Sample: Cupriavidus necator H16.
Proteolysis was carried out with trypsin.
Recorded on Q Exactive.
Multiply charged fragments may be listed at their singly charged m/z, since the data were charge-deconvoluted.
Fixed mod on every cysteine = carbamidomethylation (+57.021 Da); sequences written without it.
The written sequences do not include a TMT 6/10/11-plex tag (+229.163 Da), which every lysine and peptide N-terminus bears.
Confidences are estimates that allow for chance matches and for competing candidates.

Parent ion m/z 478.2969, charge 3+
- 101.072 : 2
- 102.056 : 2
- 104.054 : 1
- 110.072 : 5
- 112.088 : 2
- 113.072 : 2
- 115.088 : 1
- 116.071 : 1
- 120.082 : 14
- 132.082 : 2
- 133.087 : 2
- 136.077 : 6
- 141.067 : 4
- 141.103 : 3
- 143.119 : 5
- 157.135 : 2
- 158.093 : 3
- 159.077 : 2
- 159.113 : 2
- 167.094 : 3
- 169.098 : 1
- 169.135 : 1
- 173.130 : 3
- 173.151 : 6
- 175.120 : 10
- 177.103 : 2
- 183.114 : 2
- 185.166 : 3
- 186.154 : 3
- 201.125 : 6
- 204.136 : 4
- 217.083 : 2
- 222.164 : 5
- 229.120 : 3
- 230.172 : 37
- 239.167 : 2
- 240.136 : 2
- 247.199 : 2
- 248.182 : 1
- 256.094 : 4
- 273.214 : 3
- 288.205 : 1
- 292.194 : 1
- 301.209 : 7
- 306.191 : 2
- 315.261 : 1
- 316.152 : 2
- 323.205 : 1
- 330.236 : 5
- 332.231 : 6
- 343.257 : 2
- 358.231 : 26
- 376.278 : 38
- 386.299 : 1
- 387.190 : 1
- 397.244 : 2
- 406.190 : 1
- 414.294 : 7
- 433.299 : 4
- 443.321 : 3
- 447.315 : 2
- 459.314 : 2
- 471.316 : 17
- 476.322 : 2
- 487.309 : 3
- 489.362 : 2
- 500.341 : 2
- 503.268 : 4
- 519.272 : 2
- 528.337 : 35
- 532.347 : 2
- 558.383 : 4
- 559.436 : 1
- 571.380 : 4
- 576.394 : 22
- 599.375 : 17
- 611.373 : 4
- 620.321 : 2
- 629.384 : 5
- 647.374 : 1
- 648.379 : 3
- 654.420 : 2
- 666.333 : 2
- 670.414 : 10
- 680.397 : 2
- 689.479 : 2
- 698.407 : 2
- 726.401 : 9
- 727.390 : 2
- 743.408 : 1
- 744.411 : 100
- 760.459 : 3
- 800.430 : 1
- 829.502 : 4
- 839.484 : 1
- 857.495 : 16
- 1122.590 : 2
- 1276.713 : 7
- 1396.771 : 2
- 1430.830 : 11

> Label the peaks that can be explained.
y1 376.278 | y2²⁺ 239.167 | y3 576.394 | y4 689.479 | b1 358.231 | b2 471.316 | b3 528.337 | b4 629.384 | b5 744.411 | b6 857.495 | y2-H2O 459.314 | y3-H2O 558.383 | b4-H2O 611.373 | b5-H2O 726.401 | b5-NH3 727.390 | b6-H2O 839.484 | a1 330.236 | a2 443.321 | a3 500.341 | a6 829.502 | int. GT-H2O 141.067 | int. GT 159.077 | int. VT-CO 173.130 | int. VT-H2O 183.114 | int. VT 201.125 | int. TD 217.083 | int. DL 229.120 | int. IGTD 387.190 | imm. Q 101.072 | cleaved tag 230.172

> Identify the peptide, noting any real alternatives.
  QIGTDLVTK, near certain

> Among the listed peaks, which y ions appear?
y1, y2, y3 and y4.

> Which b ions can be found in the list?
b1, b2, b3, b4, b5 and b6.

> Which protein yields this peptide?
DctP family TRAP transporter solute-binding subunit (H16_A1328, Q0KC03), residues 326 to 334.